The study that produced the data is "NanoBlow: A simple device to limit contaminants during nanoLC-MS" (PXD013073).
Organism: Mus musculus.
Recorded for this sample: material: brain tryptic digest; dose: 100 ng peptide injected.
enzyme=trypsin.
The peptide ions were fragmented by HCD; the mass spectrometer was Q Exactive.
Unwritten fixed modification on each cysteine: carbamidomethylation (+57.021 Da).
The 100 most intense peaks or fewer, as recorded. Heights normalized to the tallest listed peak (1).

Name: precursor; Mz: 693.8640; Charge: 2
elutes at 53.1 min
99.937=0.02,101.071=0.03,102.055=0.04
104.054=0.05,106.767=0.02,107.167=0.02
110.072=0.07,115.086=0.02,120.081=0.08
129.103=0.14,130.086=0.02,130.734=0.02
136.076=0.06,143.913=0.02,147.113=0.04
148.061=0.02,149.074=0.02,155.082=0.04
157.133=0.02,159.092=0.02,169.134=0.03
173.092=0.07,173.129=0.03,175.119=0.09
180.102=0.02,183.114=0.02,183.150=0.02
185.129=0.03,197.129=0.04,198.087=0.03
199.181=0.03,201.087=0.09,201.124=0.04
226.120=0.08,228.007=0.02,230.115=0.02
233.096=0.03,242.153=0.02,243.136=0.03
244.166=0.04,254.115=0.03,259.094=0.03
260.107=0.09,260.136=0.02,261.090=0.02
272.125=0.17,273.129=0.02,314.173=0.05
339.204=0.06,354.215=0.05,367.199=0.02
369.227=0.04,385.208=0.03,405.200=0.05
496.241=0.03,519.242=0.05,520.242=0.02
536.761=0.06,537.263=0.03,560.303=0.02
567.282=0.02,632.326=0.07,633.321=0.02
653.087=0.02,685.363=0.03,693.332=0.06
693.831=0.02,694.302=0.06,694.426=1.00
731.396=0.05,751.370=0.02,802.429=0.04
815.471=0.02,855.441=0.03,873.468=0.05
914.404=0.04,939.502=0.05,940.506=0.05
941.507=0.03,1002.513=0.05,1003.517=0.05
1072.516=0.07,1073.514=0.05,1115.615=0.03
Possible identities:
1) EAALEAAVLNKEE - near certain
Modified residues: none
Elemental formula: C59H99N15O23
Theoretical neutral mass: 1385.7038 Da
Precursor mass error: +6.9 ppm
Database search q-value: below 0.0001
Identified fragments:
102.055  a1
148.061  y1
173.092  a2
201.087  b2
242.153  int AAV
254.115  b3-H2O
259.094  y2-H2O
272.125  b3
273.129  b3 iso1
314.173  int ALE
367.199  b4-H2O
385.208  b4
405.200  y3
496.241  b5-H2O
519.242  y4
520.242  y4 iso1
567.282  b6-H2O
632.326  y5
731.396  y6
802.429  y7
873.468  y8
1002.513  y9
1003.517  y9 iso1